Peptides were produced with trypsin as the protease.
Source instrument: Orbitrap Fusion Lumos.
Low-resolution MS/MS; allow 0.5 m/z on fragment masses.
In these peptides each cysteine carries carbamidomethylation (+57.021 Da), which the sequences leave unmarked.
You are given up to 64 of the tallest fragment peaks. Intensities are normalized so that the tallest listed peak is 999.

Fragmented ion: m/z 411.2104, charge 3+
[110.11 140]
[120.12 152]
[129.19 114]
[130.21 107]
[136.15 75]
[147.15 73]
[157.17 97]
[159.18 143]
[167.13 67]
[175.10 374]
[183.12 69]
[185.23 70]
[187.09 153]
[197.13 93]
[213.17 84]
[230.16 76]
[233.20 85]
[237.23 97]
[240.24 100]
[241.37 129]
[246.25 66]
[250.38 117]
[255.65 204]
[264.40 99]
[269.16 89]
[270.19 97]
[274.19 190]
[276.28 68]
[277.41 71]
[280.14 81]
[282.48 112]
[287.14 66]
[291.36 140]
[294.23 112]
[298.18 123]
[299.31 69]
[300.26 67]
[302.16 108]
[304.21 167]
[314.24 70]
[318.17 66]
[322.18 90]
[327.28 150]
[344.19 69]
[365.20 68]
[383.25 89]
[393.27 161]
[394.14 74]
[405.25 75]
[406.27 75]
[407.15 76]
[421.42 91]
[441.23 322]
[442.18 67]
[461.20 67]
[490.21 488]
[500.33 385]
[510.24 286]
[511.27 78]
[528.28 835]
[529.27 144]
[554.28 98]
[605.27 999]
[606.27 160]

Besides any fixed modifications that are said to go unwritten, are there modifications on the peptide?
The answer is no.

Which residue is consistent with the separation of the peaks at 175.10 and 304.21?
Here the gap is 129.11, a match for glutamate (E) with its residue mass of 129.04.

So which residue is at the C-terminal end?
It is arginine (R).

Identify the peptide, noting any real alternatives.
RLGNSVDWER
Reliability: very strong

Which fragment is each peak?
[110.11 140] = unassigned
[120.12 152] = unassigned
[129.19 114] = unassigned
[130.21 107] = unassigned
[136.15 75] = unassigned
[147.15 73] = unassigned
[157.17 97] = unassigned
[159.18 143] = W immonium
[167.13 67] = unassigned
[175.10 374] = y1
[183.12 69] = unassigned
[185.23 70] = unassigned
[187.09 153] = unassigned
[197.13 93] = unassigned
[213.17 84] = unassigned
[230.16 76] = unassigned
[233.20 85] = unassigned
[237.23 97] = unassigned
[240.24 100] = unassigned
[241.37 129] = unassigned
[246.25 66] = unassigned
[250.38 117] = unassigned
[255.65 204] = unassigned
[264.40 99] = unassigned
[269.16 89] = unassigned
[270.19 97] = b2
[274.19 190] = unassigned
[276.28 68] = unassigned
[277.41 71] = unassigned
[280.14 81] = unassigned
[282.48 112] = unassigned
[287.14 66] = y2-17
[291.36 140] = unassigned
[294.23 112] = unassigned
[298.18 123] = unassigned
[299.31 69] = unassigned
[300.26 67] = unassigned
[302.16 108] = unassigned
[304.21 167] = y2
[314.24 70] = b6^2
[318.17 66] = unassigned
[322.18 90] = unassigned
[327.28 150] = b3
[344.19 69] = unassigned
[365.20 68] = unassigned
[383.25 89] = unassigned
[393.27 161] = unassigned
[394.14 74] = unassigned
[405.25 75] = unassigned
[406.27 75] = unassigned
[407.15 76] = unassigned
[421.42 91] = unassigned
[441.23 322] = b4
[442.18 67] = b4 M+1
[461.20 67] = unassigned
[490.21 488] = y3
[500.33 385] = unassigned
[510.24 286] = b5-18
[511.27 78] = unassigned
[528.28 835] = b5
[529.27 144] = unassigned
[554.28 98] = unassigned
[605.27 999] = y4
[606.27 160] = y4 M+1

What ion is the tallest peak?
At m/z 605.27 the ion is y4, which denotes the last 4 residues (DWER), charge 1+.

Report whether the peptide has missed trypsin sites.
Uncut after R1; total 1.

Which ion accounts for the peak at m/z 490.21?
The peak at m/z 490.21 is y3: the last 3 residues (WER), charge 1+.

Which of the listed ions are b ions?
b2, b3, b4, b5 and b6.